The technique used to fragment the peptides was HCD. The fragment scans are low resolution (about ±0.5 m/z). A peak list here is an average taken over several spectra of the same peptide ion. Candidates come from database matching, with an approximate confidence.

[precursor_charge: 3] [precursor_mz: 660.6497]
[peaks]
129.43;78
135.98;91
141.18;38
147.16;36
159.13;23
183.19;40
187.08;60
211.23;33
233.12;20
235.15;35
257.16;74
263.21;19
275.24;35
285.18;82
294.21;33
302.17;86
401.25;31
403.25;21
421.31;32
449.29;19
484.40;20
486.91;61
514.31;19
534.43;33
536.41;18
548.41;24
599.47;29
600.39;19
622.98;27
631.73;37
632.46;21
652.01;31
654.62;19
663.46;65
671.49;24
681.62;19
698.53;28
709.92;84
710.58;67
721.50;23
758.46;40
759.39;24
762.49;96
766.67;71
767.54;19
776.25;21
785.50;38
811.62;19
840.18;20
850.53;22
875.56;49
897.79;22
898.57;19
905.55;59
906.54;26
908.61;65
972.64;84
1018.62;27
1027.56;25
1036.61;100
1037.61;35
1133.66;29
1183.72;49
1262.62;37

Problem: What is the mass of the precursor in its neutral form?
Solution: A neutral mass of 1978.927 Da follows from (m/z − 1.00728) × 3.

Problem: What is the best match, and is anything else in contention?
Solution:
1. ADDFLGVEDIFSHSGDKK | 99%

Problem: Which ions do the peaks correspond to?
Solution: 147.16 [y1] | 159.13 [a2] | 187.08 [b2] | 257.16 [y2-H2O] | 275.24 [y2] | 302.17 [b3] | 449.29 [b4] | 534.43 [y5] | 622.98 [y11-H2O++] | 631.73 [y11++] | 671.49 [y6] | 681.62 [y12++] | 709.92 [y13++] | 758.46 [y7] | 759.39 [y7 isotope] | 766.67 [y14++] | 840.18 [y15++] | 897.79 [y16++] | 905.55 [y8] | 906.54 [y8 isotope] | 1018.62 [y9] | 1133.66 [y10] | 1262.62 [y11]

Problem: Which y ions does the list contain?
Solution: y1, y2, y5, y6, y7, y8, y9, y10, y11, y12, y13, y14, y15 and y16.

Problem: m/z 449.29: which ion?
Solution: The signal at m/z 449.29 is annotated b4: the first 4 residues (ADDF), charge 1+.

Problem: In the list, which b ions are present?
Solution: b2, b3 and b4.